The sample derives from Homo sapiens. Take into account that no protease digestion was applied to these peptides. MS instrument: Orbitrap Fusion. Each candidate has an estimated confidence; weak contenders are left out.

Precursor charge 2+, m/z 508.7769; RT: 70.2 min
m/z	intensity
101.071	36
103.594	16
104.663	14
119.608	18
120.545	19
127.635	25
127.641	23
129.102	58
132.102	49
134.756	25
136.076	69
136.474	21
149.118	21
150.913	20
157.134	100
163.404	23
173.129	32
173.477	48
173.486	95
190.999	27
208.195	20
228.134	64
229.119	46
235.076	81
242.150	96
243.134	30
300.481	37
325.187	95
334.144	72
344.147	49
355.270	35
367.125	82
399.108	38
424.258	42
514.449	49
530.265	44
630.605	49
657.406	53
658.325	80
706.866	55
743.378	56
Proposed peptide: SM(+15.99)VPVQVQL (99%)
Precursor error: +2.0 ppm
Intensity explained: 25%
From protein: Regulator of chromosome condensation (RCC1, P18754)
Location: 162-170
Protein's organism: Homo sapiens
Stretches of unproven order: S1-M2, P4-V5, V7-Q8
Fragment matches:
101.071	36	immonium Q
103.594	16	?
104.663	14	?
119.608	18	?
120.545	19	?
127.635	25	?
127.641	23	?
129.102	58	?
132.102	49	y1
134.756	25	?
136.076	69	?
136.474	21	?
149.118	21	?
150.913	20	?
157.134	100	?
163.404	23	?
173.129	32	?
173.477	48	?
173.486	95	?
190.999	27	?
208.195	20	?
228.134	64	?
229.119	46	?
235.076	81	b2
242.150	96	y2-H2O
243.134	30	y2-NH3
300.481	37	?
325.187	95	?
334.144	72	b3
344.147	49	?
355.270	35	?
367.125	82	?
399.108	38	?
424.258	42	?
514.449	49	?
530.265	44	b5
630.605	49	?
657.406	53	?
658.325	80	b6
706.866	55	?
743.378	56	?